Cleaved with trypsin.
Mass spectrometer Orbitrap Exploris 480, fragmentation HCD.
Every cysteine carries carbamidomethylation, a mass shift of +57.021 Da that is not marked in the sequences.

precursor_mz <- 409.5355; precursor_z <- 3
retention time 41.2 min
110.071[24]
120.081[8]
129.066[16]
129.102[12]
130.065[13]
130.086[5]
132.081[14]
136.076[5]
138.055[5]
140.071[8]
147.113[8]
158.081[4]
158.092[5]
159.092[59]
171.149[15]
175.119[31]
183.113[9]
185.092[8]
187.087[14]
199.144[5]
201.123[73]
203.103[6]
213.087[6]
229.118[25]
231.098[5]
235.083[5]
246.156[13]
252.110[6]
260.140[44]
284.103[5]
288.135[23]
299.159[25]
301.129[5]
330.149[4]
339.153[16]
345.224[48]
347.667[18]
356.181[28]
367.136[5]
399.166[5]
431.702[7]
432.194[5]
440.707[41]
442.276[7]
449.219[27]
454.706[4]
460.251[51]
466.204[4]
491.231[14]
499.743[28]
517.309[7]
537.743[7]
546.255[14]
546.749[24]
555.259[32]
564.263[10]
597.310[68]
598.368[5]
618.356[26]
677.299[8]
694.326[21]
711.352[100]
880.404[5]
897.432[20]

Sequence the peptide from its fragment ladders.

Precursor m/z 409.5355 at 3+ works out to 1225.585 Da neutral mass.

y series, read from the C-terminus, beginning at water plus a proton (19.018):
y1 175.119: +156.101 = R
y2 246.156: +71.037 = A
y3 345.224: +99.068 = V
y4 460.251: +115.027 = D
y5 597.310: +137.059 = H
y6 711.352: +114.042 = N
y7 897.432: +186.080 = W
From the final y ion to the full peptide (MH+): 329.16 = a gap of unknown composition

These steps get as far as [gap 329.16]WNHDVAR, leaving the gaps open.

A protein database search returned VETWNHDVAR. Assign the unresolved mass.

The gap of 329.16 is VET, calculated 329.159.
Its calculated mass is 1225.584 Da, and the precursor gives 1225.585.

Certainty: high
Annotation: immonium H at 110.071, y1-NH3 at 158.092, immonium W at 159.092, y1 at 175.119, a2 at 201.123, int. ET-CO at 203.103, int. ET-H2O at 213.087, b2 at 229.118, int. ET at 231.098, y2 at 246.156, int. NH at 252.110, int. TW-CO at 260.140, int. TW at 288.135, y5^2 at 299.159, int. WN at 301.129, y3 at 345.224, y6-NH3^2 at 347.667, y6^2 at 356.181, int. NHD at 367.136, y7-NH3^2 at 440.707, y7^2 at 449.219, y4 at 460.251, int. NHDV at 466.204, y8^2 at 499.743, y9-H2O^2 at 555.259, y9^2 at 564.263, y5 at 597.310, y6-NH3 at 694.326, y6 at 711.352, y7-NH3 at 880.404, y7 at 897.432